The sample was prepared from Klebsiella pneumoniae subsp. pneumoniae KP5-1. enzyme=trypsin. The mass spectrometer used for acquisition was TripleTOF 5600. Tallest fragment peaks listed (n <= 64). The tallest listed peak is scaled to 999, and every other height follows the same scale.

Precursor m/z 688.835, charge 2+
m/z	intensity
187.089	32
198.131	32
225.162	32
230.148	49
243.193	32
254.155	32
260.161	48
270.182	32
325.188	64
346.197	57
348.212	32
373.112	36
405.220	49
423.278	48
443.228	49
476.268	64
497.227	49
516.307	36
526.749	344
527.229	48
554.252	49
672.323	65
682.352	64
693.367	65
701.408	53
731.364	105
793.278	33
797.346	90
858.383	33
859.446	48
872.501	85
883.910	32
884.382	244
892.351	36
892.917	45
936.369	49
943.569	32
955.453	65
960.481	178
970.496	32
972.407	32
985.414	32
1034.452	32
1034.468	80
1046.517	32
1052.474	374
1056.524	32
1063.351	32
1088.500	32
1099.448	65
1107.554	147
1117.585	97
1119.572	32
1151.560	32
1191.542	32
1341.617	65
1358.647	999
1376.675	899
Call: QPVPASDGSDYLK
Confidence in the match: 0.99
Formula: C60H93N15O22; Monoisotopic mass: 1375.6620 Da; Intensity explained: 45%; Precursor neutral mass: 1375.655 Da; Residues whose order the peaks leave open: Q1-P2, G8-K13
Marked peaks:
198.131 a2
325.188 b3
405.220 b4-NH3
476.268 b5-NH3
526.749 y10²⁺
682.352 y6
797.346 y7
884.382 y8
936.369 b10-H2O
955.453 y9
1034.468 y10-H2O
1052.474 y10
1099.448 b11-H2O
1151.560 y11
1376.675 precursor